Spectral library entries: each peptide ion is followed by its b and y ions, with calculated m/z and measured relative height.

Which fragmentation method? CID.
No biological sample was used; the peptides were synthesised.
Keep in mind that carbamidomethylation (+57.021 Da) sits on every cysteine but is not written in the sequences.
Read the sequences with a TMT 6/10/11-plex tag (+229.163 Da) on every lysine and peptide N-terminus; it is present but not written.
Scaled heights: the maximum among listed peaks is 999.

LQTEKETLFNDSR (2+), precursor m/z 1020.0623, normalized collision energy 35
343.25 110 b1
376.19 100 y6^2+
377.18 50 y3
471.31 70 b2
491.22 40 y4
572.36 70 b3
594.36 70 b6^2+
638.29 90 y5
644.88 30 b7^2+
669.86 90 y9^2+
701.40 220 b4
734.39 30 y10^2+
751.37 110 y6
774.96 50 b9^2+
784.91 40 y11^2+
831.98 100 b10^2+
848.94 130 y12^2+
852.42 280 y7
889.49 350 b11^2+
933.01 210 b12^2+
981.46 270 y8
1058.66 80 b5
1187.70 250 b6
1288.75 100 b7
1338.72 200 y9
1401.84 100 b8
1467.76 70 y10
1548.90 80 b9
1568.81 70 y11
1662.95 80 b10
1696.87 40 y12
1777.97 999 b11
1865.01 110 b12

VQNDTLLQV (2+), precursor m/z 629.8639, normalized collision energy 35
246.14 170 y2
359.23 113 y3
457.30 19 b2
472.31 19 y4
571.34 999 b3
686.37 19 b4
787.41 75 b5
900.50 716 b6
930.49 19 y8
1013.58 660 b7

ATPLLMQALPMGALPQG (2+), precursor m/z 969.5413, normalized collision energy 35
301.21 130 b1
402.26 10 b2
414.23 40 y4
542.29 20 y6
612.39 20 b4
725.48 50 b5
770.39 909 y8
856.52 70 b6
883.47 150 y9
954.51 40 y10
984.57 40 b7
1055.61 80 b8
1082.57 30 y11
1168.70 999 b9
1213.61 30 y12
1396.79 40 b11
1453.81 10 b12
1524.85 70 b13
1536.83 20 y15
1637.93 420 b14